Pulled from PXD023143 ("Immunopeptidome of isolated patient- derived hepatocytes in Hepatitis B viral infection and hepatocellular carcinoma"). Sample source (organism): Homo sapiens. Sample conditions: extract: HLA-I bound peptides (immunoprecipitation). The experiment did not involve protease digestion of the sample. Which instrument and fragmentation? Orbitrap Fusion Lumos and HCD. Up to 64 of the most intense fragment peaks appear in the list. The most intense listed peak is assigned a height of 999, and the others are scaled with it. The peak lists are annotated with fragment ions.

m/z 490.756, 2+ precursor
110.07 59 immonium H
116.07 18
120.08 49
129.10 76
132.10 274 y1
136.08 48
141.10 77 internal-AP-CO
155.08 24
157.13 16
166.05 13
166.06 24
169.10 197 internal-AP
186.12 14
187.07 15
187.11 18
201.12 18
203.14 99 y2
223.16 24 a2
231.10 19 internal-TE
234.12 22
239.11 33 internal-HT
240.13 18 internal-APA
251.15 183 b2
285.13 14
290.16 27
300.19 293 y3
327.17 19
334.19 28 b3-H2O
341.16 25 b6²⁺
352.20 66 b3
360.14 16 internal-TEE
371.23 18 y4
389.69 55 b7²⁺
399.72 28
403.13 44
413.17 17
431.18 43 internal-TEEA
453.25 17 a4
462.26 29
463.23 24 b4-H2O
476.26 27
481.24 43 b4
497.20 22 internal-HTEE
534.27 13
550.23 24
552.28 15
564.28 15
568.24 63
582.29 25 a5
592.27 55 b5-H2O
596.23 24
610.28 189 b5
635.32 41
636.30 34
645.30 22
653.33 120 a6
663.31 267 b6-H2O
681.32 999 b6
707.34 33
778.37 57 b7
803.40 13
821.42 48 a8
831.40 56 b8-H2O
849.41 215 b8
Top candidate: LHTEEAPAL
Certainty: very high, 99%
PTMs: none
Monoisotopic mass: 979.4975 Da
Matched intensity: 81%
Cleavages seen: 7 of 8
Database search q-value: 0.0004
Taxon: Homo sapiens
Observed mass: 979.497 Da